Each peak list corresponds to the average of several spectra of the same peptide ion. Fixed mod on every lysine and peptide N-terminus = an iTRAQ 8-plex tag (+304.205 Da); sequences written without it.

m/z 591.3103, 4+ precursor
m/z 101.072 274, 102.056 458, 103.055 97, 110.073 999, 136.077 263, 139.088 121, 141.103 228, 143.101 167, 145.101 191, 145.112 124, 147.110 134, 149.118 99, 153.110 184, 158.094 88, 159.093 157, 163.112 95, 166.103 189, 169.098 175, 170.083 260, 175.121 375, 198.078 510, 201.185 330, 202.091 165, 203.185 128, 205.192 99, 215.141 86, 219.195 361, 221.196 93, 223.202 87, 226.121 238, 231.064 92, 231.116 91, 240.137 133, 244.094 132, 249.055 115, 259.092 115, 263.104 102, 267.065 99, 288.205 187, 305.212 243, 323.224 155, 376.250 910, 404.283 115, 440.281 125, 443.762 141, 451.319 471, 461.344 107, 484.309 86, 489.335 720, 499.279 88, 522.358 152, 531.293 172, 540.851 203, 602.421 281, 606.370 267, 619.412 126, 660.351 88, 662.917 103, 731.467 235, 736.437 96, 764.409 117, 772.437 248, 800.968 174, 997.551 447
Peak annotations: y1 +R = 175.121, y2 +I = 288.205, y4 +NE = 531.293, y6 +LQ = 772.437, y8 +PQ = 997.551, y8(2+) = 499.279, b1 +A = 376.250, b2 +L = 489.335, b3 +L = 602.421, b4 +E = 731.467, y1-17 = 158.094, a2 = 461.344, Imm-Q = 101.072, Imm-E = 102.056, intact tag = 305.212
Ranking:
* ALLEFDDQEPQLQNEIR 0.99
Formula: C96[13C]7H164N27[15N]O35
Calculated monoisotopic mass: 2361.2119 Da
Explained intensity: 35%
Source protein: Phosphoenolpyruvate synthase (ppsA, P23538)
Residues: 526-542

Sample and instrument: Source species: Escherichia coli. Tandem mass spectra were obtained by HCD.